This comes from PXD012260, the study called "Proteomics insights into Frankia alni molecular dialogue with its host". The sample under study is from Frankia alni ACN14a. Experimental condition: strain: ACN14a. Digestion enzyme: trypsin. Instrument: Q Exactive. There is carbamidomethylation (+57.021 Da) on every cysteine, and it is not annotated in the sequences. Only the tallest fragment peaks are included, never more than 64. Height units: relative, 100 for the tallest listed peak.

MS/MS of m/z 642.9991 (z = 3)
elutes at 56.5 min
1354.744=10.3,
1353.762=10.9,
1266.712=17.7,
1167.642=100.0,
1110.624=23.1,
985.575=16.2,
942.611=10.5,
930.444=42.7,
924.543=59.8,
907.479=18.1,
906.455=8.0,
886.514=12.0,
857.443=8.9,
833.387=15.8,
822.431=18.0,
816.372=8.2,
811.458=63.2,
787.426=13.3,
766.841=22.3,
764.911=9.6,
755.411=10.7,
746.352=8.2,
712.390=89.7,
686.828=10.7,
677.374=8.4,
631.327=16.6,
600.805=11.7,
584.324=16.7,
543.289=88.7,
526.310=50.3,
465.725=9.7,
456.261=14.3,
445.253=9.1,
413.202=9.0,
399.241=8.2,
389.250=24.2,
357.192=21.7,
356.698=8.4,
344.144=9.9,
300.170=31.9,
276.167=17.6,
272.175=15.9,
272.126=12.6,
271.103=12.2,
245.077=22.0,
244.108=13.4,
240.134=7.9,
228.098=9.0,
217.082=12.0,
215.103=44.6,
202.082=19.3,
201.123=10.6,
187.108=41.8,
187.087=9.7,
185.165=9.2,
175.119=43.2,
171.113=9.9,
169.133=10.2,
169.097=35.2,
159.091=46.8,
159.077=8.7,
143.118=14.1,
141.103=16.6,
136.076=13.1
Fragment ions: 175.119 y1+; 276.167 y2+; 389.250 y3+; 526.310 y4+; 712.390 y5+; 356.698 y5++; 811.458 y6+; 924.543 y7+; 1110.624 y8+; 1167.642 y9+; 584.324 y9++; 1266.712 y10+; 677.374 y11++; 215.103 b2+; 272.126 b3+; 187.108 a2+; 159.077 internal GT; 202.082 internal SN; 244.108 internal GW; 272.175 internal WL-CO; 300.170 internal WL; 357.192 internal GWL; 399.241 internal WLV; 456.261 internal VGWL; 159.091 imm W
Peptide call: VDGTSNSVGWLVWHLTR
Reliability: 0.99
Theoretical neutral mass: 1925.9748 Da
Precursor error: +0.4 ppm
Explained intensity: 57%
Bonds covered: 13 of 16
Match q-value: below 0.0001
Protein match: DUF664 domain-containing protein (FRAAL5529, Q0REE8)
Protein positions: 34-50
Measured neutral mass: 1925.975 Da